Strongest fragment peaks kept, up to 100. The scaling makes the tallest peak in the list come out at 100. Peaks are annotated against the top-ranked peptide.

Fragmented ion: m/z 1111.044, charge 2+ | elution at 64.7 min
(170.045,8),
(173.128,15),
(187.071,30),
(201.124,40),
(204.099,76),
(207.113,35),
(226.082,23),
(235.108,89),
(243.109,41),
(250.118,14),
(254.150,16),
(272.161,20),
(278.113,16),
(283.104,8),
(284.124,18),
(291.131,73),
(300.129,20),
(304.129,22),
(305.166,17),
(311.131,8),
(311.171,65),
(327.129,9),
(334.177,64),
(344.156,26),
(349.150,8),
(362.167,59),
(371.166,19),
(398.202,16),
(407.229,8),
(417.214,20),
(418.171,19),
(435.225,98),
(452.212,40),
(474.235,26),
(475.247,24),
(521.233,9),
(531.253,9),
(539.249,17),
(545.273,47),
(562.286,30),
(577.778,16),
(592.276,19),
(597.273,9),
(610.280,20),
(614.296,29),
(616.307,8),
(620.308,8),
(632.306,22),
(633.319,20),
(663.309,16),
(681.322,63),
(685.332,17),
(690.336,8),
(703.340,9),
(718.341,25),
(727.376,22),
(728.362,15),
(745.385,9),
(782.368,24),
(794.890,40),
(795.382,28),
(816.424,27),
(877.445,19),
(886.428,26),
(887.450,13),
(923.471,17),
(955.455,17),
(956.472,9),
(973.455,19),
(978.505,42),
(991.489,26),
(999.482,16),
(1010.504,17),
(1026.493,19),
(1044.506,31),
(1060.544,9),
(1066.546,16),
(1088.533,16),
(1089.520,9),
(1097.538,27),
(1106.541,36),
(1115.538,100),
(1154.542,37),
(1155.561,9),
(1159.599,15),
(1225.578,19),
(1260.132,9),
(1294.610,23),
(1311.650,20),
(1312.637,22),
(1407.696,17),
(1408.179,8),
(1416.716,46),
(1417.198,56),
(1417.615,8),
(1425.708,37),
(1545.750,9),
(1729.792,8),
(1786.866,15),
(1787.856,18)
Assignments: b12 = 1115.538, b4 = 435.225, b2 = 235.108, y2 = 204.099, y3 = 291.131, PVN internal = 311.171, b3 = 334.177, y4 = 362.167, PVNYA internal = 545.273, VT internal = 201.124, PEGPA internal = 452.212, b15 = 1425.708, y11 = 1106.541, a2 = 207.113, b11 = 1044.506, y6 = 562.286, y2-NH3 = 187.071, b12-H2O = 1097.538, y10-H2O = 991.489, b9 = 886.428, PVNY internal = 474.235, y4-H2O = 344.156, b7 = 718.341, y5 = 475.247, PVNYAS internal = 632.306, b14 = 1311.650, ASL internal = 272.161, y7 = 633.319, b4-H2O = 417.214, b10 = 973.455, b11-H2O = 1026.493, PEG internal = 284.124, y19 13C = 1787.856, b10-H2O = 955.455, PEGPAS internal = 539.249, b15-H2O = 1407.696, NY internal = 278.113, PASAA internal = 398.202, ASL-H2O internal = 254.150, y11-H2O = 1088.533, VT-CO internal = 173.128, y19 = 1786.866, NY-CO internal = 250.118, y11-NH3 = 1089.520, b18-NH3 = 1729.792, a4 = 407.229, NYA internal = 349.150
Proposed peptide: AYVTPEGPASAAPVNYASLASGQ
Reliability: 99%
PTMs: none; Matched intensity: 60%; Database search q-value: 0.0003; Species: Verticillium dahliae; Stretches of unproven order: A1-Y2, P5-G7, P8-A9, P13-V14, G22-Q23

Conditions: Species sampled: Verticillium dahliae JR2. Experimental condition: strain: JR2; material: mycelium; medium: simulated xylem medium (liquid); time: 2 days. The protein sample was treated with trypsin for digestion. The fragmentation method was HCD, and the measurements were made on Q Exactive HF.